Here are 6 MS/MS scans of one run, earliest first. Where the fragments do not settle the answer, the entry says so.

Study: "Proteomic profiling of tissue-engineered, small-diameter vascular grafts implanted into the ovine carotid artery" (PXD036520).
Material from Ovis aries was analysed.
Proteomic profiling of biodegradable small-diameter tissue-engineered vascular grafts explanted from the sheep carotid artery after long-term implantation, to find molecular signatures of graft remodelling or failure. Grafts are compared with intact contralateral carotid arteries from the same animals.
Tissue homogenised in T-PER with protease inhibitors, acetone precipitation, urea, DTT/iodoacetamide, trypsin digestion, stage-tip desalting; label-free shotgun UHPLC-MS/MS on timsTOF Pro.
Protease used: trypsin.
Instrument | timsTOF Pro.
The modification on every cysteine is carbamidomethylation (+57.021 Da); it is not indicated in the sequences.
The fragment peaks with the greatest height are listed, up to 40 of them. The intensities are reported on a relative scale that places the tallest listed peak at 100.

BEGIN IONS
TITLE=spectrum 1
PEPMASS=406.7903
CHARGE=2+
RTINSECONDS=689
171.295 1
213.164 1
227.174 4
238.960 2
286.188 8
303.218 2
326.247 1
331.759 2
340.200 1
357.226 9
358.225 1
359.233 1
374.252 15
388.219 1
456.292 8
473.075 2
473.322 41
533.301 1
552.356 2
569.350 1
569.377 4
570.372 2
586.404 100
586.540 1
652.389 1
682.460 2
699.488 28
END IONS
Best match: ILLVAKR (confidence 99%)
Modifications: none | Formula: C38H73N11O8 | Bond coverage: 5 of 6 | Stretches of unproven order: K6-R7
Ions assigned: 586.40: y5, 473.32: y4, 699.49: y6, 374.25: y3, 357.23: y3-NH3, 286.19: y2-NH3, 456.29: y4-NH3, 569.38: y5-NH3, 227.17: b2, 682.46: y6-NH3, 303.22: y2

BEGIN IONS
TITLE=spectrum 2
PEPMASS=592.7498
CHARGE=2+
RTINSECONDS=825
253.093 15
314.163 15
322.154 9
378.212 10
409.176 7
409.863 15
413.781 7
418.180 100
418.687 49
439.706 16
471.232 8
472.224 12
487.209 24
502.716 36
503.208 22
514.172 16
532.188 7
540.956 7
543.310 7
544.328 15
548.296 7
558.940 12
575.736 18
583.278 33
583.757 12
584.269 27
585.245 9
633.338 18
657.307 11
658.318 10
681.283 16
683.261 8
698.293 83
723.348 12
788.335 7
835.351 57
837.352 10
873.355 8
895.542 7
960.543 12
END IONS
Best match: YWHDTCFR (confidence 80%)
Ions assigned: 418.18: y6++, 698.29: y5, 835.35: y6, 487.21: b3, 514.17: HDTC internal, 583.76: precursor-H2O++, 322.15: a2, 409.18: y6-H2O++

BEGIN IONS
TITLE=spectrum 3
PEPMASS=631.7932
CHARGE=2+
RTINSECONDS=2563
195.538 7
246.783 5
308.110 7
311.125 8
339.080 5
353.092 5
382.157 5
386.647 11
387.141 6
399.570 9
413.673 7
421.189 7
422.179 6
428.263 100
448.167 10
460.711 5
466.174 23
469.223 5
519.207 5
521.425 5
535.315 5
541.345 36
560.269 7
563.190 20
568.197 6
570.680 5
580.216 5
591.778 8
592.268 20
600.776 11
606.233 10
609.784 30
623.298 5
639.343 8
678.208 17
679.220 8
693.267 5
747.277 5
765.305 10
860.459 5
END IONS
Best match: RGCVSSPCSPR (confidence 60%)
Ions assigned: 560.27: b5

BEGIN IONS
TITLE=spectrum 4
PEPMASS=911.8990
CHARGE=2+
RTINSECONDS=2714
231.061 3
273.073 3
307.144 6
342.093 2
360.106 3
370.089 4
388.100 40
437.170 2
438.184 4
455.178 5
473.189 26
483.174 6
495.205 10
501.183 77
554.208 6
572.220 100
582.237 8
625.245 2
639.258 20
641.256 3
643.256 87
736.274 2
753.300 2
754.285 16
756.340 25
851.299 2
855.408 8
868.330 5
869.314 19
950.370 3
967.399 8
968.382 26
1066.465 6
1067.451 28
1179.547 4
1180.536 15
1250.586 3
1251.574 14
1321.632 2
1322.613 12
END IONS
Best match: [Acetyl]-EEAEADCALAFAEAQR (confidence 60%)
Ions assigned: 572.22: b5, 501.18: b4, 473.19: a4, 1251.57: y11, 1322.61: y12, 554.21: b5-H2O, 483.17: b4-H2O

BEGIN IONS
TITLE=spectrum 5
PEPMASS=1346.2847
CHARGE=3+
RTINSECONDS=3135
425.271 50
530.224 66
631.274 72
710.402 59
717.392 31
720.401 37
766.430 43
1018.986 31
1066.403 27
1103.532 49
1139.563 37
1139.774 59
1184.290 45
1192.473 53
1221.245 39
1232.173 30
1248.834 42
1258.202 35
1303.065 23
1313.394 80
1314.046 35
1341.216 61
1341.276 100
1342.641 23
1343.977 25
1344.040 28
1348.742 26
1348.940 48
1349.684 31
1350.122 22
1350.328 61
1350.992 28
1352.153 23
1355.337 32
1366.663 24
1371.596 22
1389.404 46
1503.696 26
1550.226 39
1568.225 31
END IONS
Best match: WDIDTSWQCLEYYAGLAGSMAGEHIQLPGGSFGYTR (confidence 60%)
Ions assigned: 631.27: b5, 530.22: b4, 1192.47: b9, 1103.53: y22++, 1366.66: y26++, 1371.60: b24++

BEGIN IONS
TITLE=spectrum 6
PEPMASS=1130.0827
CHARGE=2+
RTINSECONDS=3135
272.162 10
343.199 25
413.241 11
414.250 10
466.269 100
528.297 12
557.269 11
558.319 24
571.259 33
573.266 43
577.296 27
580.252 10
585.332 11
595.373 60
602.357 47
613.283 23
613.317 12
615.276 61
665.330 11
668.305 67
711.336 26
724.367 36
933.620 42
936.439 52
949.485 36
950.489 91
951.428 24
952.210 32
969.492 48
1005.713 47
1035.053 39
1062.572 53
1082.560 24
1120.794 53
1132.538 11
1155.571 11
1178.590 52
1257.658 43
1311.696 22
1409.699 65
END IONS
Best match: ELGLAEQDIIDLPALFQMDK (confidence 90%)
Modifications: none | Formula: C101H163N23O33S | Bond coverage: 7 of 19 | Stretches of unproven order: E1-L4, A5-E6, Q7-I9, P13-L15, F16-K20
Ions assigned: 466.27: b5-H2O, 668.31: y5, 1062.57: y9, 969.49: b9, 949.49: y8, 1082.56: b10, 613.32: b6, 413.24: b4, 272.16: a3